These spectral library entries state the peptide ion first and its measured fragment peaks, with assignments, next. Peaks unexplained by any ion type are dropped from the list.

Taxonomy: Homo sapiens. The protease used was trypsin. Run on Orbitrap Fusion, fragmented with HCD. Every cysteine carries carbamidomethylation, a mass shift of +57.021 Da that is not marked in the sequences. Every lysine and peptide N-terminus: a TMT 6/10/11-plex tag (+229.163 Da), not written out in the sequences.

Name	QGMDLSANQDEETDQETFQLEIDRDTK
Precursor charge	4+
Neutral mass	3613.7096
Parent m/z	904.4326
Peak m/z	Rel. Int.	Annotation
120.080	7	immonium F
159.076	6	int(SA)
186.087	6	int(AN)
217.081	7	int(TD)
227.065	6	int(DE-H2O)
230.169	32	tag ion
243.108	11	int(NQ)
244.091	14	int(QD)
245.074	7	int(DE)
358.137	8	int(NQD)
358.227	13	b(1)
374.728	16	y(4)²⁺
376.275	9	y(1)
415.250	10	b(2)
477.322	28	y(2)
488.784	9	y(6)²⁺
518.296	5	a(3)
546.289	17	b(3)
553.303	7	y(7)²⁺
592.347	5	y(3)
609.846	10	y(8)²⁺
661.315	100	b(4)
673.875	11	y(9)²⁺
746.405	7	a(5)
747.411	21	y(10)²⁺
748.443	18	y(4)
774.400	48	b(5)
797.933	30	y(11)²⁺
833.442	9	a(6)
843.421	23	b(6)-H2O
846.448	6	y(5)-NH3
861.432	53	b(6)
914.459	11	b(7)-H2O
917.974	24	y(13)-NH3²⁺
926.486	31	y(13)²⁺
932.469	36	b(7)
976.552	7	y(6)
983.998	23	y(14)²⁺
1026.013	6	y(15)-NH3²⁺
1034.524	29	y(15)²⁺
1046.513	21	b(8)
1090.040	6	y(16)-H2O²⁺
1090.537	9	y(16)-NH3²⁺
1099.051	13	y(16)²⁺
1105.603	7	y(7)
1154.562	7	y(17)-H2O²⁺
1163.568	10	y(17)²⁺
1174.569	7	b(9)
1218.683	7	y(8)
1221.069	11	y(18)²⁺
1289.594	6	b(10)
1493.807	6	y(10)
//
Confidence in the match: near certain

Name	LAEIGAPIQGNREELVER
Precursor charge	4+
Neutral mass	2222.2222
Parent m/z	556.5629
Peak m/z	Rel. Int.	Annotation
158.092	5	y(1)-NH3
169.097	4	int(AP)
175.118	37	y(1)
183.149	45	int(PI-CO)
211.144	9	int(PI)
230.170	13	tag ion
287.133	3	y(2)-NH3
315.259	5	a(1)
339.201	3	int(PIQ)
343.253	15	b(1)
403.232	4	y(3)
414.291	24	b(2)
480.590	4	y(12)³⁺
515.338	13	a(3)
516.314	9	y(4)
543.332	100	b(3)
551.287	18	y(9)²⁺
606.303	6	y(10)-H2O²⁺
606.803	18	y(10)-NH3²⁺
615.313	50	y(10)²⁺
628.424	4	a(4)
645.353	6	y(5)
656.415	12	b(4)
671.855	41	y(11)²⁺
685.447	7	a(5)
695.430	3	b(5)-H2O
711.871	6	y(12)-NH3²⁺
713.438	66	b(5)
720.382	66	y(12)²⁺
755.904	8	y(13)²⁺
774.397	5	y(6)
1084.534	8	y(9)-NH3
1212.594	8	y(10)-NH3
//
Confidence in the match: near certain

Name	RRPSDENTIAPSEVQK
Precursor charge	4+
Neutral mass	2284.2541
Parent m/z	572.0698
Peak m/z	Rel. Int.	Annotation
157.096	10	int(PS-CO)
167.080	13	int(PS-H2O)
169.097	5	int(AP)
185.091	12	int(PS)
217.081	5	int(SE)
230.169	31	tag ion
244.157	15	y(2)-NH3²⁺
252.671	5	y(2)²⁺
296.123	12	int(PSE-H2O)
314.134	12	int(PSE)
376.275	79	y(1)
395.878	10	b(8)³⁺
421.245	26	b(5)²⁺
485.768	5	b(6)²⁺
487.306	34	y(2)-NH3
504.332	100	y(2)
542.788	12	b(7)²⁺
584.304	32	b(8)-H2O²⁺
593.310	45	b(8)²⁺
603.401	24	y(3)
640.848	10	b(9)-H2O²⁺
641.346	14	b(9)-H2O²⁺ iso1
649.853	42	b(9)²⁺
676.858	7	b(10)-NH3²⁺
677.360	11	b(10)-NH3²⁺ iso1
685.371	52	b(10)²⁺
714.438	5	y(4)-H2O
732.443	9	y(4)
768.407	21	b(12)-H2O²⁺
777.411	11	b(12)²⁺
833.423	9	b(13)-NH3²⁺
841.479	5	b(5)
841.934	27	b(13)²⁺
916.531	6	y(6)
//
Confidence in the match: near certain

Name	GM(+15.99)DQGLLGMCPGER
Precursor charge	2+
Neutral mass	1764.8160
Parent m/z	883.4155
Peak m/z	Rel. Int.	Annotation
133.042	6	immonium C(cam)
158.092	5	y(1)-NH3
175.118	33	y(1)
230.170	32	tag ion
259.197	3	a(1)
284.123	5	int(PGE)
287.191	9	b(1)
370.229	3	b(2)-CH4SO
441.208	22	y(4)-NH3
458.234	19	y(4)
485.255	31	b(3)-CH4SO
549.249	3	b(3)
601.240	4	y(5)-NH3
613.316	5	b(4)-CH4SO
618.265	5	y(5)
670.335	10	b(5)-CH4SO
734.329	3	b(5)
749.311	3	y(6)
783.418	16	b(6)-CH4SO
806.315	8	y(7)
851.416	100	precursor-CH4SO²⁺
896.500	11	b(7)-CH4SO
919.398	8	y(8)
953.520	13	b(8)-CH4SO
1017.514	3	b(8)
1032.494	4	y(9)
1084.567	9	b(9)-CH4SO
1089.509	11	y(10)
1200.562	8	y(11)-NH3
1217.576	32	y(11)
1244.586	6	b(10)-CH4SO
1332.619	7	y(12)
1415.638	5	y(13)-CH4SO
//
Confidence in the match: near certain

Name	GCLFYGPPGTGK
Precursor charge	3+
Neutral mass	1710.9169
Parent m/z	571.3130
Peak m/z	Rel. Int.	Annotation
120.080	53	immonium F
136.075	68	immonium Y
155.081	20	int(GP)
230.170	30	tag ion
287.188	7	b(1)
335.706	23	y(5)-H2O²⁺
344.715	16	y(5)²⁺
376.275	14	y(1)
393.239	41	y(6)²⁺
419.226	11	a(2)
433.295	31	y(2)
447.222	46	b(2)
532.309	36	a(3)
534.348	23	y(3)
560.304	74	b(3)
573.355	8	y(4)-H2O
591.361	46	y(4)
670.409	15	y(5)-H2O
688.419	100	y(5)
707.375	80	b(4)
785.468	10	y(6)
870.439	23	b(5)
927.458	43	b(6)
//
Confidence in the match: near certain

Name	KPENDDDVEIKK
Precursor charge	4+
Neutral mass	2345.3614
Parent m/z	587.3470
Peak m/z	Rel. Int.	Annotation
199.107	6	int(PE-CO)
227.101	5	int(PE)
230.169	100	tag ion
294.217	36	b(1)²⁺
376.274	33	y(1)
407.266	12	b(3)²⁺
423.811	19	y(3)²⁺
464.286	5	b(4)²⁺
488.334	11	y(4)²⁺
521.799	26	b(5)²⁺
537.866	40	y(5)²⁺
559.428	6	a(1)
579.315	23	b(6)²⁺
582.841	8	precursor-H2O⁴⁺
583.092	13	precursor-NH3⁴⁺
583.343	12	precursor-NH3⁴⁺ iso1
595.380	20	y(6)²⁺
636.825	51	b(7)²⁺
652.894	20	y(7)²⁺
686.356	11	b(8)²⁺
710.406	6	y(8)²⁺
733.527	8	y(2)
750.882	24	b(9)²⁺
767.426	15	y(9)²⁺
807.417	6	b(10)²⁺
831.947	5	y(10)²⁺
832.454	7	y(10)²⁺ iso1
880.477	50	y(11)²⁺
1272.635	9	b(7)
//
Confidence in the match: near certain